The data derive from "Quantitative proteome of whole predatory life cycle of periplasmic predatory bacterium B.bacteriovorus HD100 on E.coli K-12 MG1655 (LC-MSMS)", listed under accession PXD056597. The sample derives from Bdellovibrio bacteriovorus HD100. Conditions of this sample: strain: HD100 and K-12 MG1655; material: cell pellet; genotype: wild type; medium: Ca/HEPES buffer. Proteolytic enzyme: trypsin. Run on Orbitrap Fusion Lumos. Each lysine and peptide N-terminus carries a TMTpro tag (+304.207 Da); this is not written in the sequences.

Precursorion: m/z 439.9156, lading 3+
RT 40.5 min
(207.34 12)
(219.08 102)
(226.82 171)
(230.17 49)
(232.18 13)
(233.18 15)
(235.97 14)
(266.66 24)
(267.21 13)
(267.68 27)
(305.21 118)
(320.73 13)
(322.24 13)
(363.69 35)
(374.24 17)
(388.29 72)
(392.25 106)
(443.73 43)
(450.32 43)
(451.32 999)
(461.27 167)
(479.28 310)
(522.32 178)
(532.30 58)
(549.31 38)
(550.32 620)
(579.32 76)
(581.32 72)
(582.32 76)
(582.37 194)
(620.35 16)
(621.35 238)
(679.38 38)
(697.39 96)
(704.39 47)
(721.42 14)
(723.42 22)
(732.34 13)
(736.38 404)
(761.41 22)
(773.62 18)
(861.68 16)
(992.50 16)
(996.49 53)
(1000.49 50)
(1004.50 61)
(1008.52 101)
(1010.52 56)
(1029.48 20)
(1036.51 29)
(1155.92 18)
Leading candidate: SSAADMK (98%)
PTMs: only the fixed ones | Chemical formula: C43[13C]14H98N10[15N]4O18S | Monoisotopic mass: 1316.7255 Da | Mass error: -0.4 ppm | Intensity explained: 66% | Bonds covered: 6 of 6 | Protein's organism: Bdellovibrio bacteriovorus | Observed mass: 1316.725 Da | Stretches of unproven order: none
Peak assignments: 451.32 = y1; 697.39 = y3; 392.25 = b1; 479.28 = b2; 550.32 = b3; 621.35 = b4; 736.38 = b5; 679.38 = y3-H2O; 461.27 = b2-H2O; 532.30 = b3-H2O; 522.32 = a3; 305.21 = cleaved tag